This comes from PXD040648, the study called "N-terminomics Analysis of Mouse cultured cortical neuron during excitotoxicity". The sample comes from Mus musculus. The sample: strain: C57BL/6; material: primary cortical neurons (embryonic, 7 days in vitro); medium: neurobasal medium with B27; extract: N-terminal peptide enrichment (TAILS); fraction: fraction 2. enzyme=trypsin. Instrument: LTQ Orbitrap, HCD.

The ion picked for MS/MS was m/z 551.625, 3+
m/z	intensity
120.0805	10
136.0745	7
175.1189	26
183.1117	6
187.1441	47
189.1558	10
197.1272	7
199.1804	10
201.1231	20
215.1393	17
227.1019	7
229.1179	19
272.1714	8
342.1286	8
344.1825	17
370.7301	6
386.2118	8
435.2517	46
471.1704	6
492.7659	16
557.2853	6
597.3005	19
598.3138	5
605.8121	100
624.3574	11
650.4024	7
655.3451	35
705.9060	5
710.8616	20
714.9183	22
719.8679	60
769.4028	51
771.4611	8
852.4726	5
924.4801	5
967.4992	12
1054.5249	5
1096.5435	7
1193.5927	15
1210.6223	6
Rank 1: not identified
Measured neutral mass: 1651.853 Da